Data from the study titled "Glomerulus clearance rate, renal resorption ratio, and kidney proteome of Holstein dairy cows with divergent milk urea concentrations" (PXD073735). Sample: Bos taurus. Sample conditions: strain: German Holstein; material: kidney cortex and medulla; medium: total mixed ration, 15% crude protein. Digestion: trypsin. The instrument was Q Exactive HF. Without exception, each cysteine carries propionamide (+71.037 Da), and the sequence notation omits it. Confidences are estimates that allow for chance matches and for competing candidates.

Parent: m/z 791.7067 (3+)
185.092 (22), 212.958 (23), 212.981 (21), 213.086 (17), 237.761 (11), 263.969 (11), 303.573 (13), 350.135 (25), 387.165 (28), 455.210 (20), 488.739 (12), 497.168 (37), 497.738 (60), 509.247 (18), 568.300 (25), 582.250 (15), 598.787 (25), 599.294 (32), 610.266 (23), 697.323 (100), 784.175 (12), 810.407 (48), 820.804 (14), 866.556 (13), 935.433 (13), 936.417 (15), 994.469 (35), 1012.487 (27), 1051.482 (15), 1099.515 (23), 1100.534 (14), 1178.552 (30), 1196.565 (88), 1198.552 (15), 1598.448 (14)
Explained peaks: 185.092 is PS internal | 213.086 is PD internal | 350.135 is b3 | 387.165 is PSW[Oxidation] internal | 455.210 is PDLE internal | 497.168 is b4 | 497.738 is y8-H2O++ | 509.247 is y4 | 568.300 is PDLEL internal | 598.787 is y10++ | 599.294 is y10++ M+1 | 697.323 is y6 | 810.407 is y7 | 935.433 is b8 | 994.469 is y8-H2O | 1012.487 is y8 | 1099.515 is y9 | 1178.552 is y10-H2O | 1196.565 is y10
Shortlist:
  SDFM[Oxidation]LPDLELPSW[Oxidation]LSTGNYR (leaning)
Precursor neutral mass: 2372.098 Da